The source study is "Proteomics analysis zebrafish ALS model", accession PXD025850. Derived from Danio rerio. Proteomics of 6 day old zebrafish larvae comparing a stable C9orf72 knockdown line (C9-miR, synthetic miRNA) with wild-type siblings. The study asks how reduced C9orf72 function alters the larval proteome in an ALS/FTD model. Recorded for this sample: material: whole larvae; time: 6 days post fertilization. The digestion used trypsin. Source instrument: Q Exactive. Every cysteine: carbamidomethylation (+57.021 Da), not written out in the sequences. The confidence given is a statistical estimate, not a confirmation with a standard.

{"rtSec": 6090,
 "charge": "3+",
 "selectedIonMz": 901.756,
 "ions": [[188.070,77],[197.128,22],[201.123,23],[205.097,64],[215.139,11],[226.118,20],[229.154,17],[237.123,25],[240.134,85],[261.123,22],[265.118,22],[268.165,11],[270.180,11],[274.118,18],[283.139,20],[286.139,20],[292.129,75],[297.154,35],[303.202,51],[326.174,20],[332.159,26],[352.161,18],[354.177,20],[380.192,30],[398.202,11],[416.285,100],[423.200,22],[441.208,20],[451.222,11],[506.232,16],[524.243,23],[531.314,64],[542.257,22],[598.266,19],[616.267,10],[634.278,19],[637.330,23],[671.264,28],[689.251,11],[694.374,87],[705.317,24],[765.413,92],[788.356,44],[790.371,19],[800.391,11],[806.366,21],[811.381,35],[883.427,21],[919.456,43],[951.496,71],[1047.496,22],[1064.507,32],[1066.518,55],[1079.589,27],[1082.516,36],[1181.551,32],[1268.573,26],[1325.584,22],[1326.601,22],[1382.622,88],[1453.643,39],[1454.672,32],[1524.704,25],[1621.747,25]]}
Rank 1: YTSGPGAATIYPAAGGSDDWAYDLGVK, 0.99
Mods: none
Elemental formula: C122H175N29O41
Calculated monoisotopic mass: 2702.2500 Da
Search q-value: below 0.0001
Source protein: Carboxypeptidase B (cpb1, F1QJN9)
Residues: 345-371
Observed mass: 2702.246 Da
Order taken from the database: Y1-T2, S3-P5, G6-A7, G25-K27
Peak assignments: 303.202 -> y3, 416.285 -> y4, 531.314 -> y5, 694.374 -> y6, 765.413 -> y7, 951.496 -> y8, 1066.518 -> y9, 1181.551 -> y10, 1268.573 -> y11, 1325.584 -> y12, 1382.622 -> y13, 1453.643 -> y14, 1524.704 -> y15, 1621.747 -> y16, 811.381 -> y16(2+), 265.118 -> b2, 506.232 -> b5, 634.278 -> b7, 705.317 -> b8, 806.366 -> b9, 919.456 -> b10, 1082.516 -> b11, 229.154 -> y2-NH3, 616.267 -> b7-H2O, 788.356 -> b9-H2O, 1064.507 -> b11-H2O, 237.123 -> a2, 197.128 -> int TI-H2O, 215.139 -> int TI, 226.118 -> int PGA, 240.134 -> int PAA, 261.123 -> int YP, 270.180 -> int LGV, 283.139 -> int GPGA, 286.139 -> int DLG, 297.154 -> int PGAA, 332.159 -> int YPA, 354.177 -> int PAAGG, 398.202 -> int PGAAT, 441.208 -> int PAAGGS